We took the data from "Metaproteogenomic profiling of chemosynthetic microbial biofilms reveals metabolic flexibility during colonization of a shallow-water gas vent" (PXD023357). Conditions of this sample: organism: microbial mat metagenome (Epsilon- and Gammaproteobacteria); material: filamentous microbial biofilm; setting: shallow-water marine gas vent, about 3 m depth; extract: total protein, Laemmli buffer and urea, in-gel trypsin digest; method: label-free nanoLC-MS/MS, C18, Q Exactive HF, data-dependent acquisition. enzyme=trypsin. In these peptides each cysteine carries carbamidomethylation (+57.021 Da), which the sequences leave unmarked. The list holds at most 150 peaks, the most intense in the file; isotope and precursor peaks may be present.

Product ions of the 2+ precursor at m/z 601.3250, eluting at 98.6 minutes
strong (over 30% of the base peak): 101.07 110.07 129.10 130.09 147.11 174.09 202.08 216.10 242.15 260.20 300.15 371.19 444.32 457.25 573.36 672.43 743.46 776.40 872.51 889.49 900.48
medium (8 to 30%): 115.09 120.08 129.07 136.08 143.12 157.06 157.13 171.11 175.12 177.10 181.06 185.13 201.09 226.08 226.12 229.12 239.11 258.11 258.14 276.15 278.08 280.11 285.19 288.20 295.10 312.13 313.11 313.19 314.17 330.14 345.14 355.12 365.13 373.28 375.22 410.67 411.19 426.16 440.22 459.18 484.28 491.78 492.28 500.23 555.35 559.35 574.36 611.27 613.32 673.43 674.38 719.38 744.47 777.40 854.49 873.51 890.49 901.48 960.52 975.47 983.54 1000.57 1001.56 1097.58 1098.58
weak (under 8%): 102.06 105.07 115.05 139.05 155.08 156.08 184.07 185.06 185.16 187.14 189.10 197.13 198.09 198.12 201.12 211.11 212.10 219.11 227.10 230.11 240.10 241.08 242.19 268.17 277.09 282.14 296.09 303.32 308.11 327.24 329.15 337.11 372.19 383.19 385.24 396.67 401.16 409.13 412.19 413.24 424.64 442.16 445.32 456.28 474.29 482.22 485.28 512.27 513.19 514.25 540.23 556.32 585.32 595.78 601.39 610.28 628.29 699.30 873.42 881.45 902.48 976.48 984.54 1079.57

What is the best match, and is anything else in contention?
NSQEAVT(+27.99)AILK
Reliability: high, 90%
Other candidates: none close

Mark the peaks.
Imm-Q = 101.07, Imm-E = 102.06, y1-H2O = 129.10, y1-NH3 = 130.09, y1 = 147.11, a2 = 174.09, b2-H2O = 184.07, b2-NH3 = 185.06, b2 = 202.08, y2-H2O = 242.19, y2 = 260.20, internal EAV-H2O = 282.14, internal EAV = 300.15, b3-H2O = 312.13, b3-NH3 = 313.11, internal T(+27.99)AI = 314.17, internal QEA = 329.15, b3 = 330.14, internal SQE = 345.14, internal AVT(+27.99)A = 371.19, internal AVT(+27.99)A isotope = 372.19, y3 = 373.28, internal VT(+27.99)AI = 413.24, b4-NH3 = 442.16, y4 = 444.32, y4 isotope = 445.32, b4 = 459.18, y9-H2O++ = 491.78, y9-H2O++ isotope = 492.28, b5-NH3 = 513.19, y5-H2O = 555.35, y5 = 573.36, y5 isotope = 574.36, y6 = 672.43, y6 isotope = 673.43, y7 = 743.46, y7 isotope = 744.47, y8-H2O = 854.49, y8 = 872.51, y8 isotope = 873.51, y9-NH3 = 983.54, y9-NH3 isotope = 984.54, y9 = 1000.57, y9 isotope = 1001.56